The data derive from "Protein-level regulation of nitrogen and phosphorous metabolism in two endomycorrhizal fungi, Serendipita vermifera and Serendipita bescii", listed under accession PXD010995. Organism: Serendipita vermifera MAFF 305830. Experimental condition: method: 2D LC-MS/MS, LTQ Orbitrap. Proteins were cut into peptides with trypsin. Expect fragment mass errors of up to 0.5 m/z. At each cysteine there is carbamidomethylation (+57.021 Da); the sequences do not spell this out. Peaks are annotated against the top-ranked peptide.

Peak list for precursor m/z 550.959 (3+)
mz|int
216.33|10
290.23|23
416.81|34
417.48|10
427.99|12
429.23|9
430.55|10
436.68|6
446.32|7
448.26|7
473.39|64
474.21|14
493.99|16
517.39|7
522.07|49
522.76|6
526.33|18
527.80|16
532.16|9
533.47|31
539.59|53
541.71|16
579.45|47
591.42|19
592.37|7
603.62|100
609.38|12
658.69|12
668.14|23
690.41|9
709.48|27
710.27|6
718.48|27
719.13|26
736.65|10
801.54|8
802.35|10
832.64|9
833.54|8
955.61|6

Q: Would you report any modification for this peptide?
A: No, there is none to report.

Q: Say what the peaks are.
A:
mz,ion
579.45,y(5)
290.23,y(5) 2+
832.64,y(8) +PGV
416.81,y(8) 2+
473.39,y(9) 2+ +L
522.07,y(10) 2+ +P
603.62,y(11) 2+ +Y
668.14,y(12) 2+ +E
517.39,y(14) 3+ +NT
216.33,b(2) +TN
446.32,b(4) +TE
609.38,b(5) +Y
709.48,y(13)-H2O 2+
591.42,b(5)-H2O
801.54,b(7)-H2O
955.61,b(9)-H2O
527.80,b(10)-H2O 2+
718.48,y(13) 2+ or y(7)-NH3

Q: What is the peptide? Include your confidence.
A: TNTEYPLPGVPHAVR
Match confidence: 99%

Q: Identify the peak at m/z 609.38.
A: For m/z 609.38, the assignment is b(5): the first 5 residues (TNTEY), charge 1+.

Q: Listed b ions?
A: b2, b4 and b5.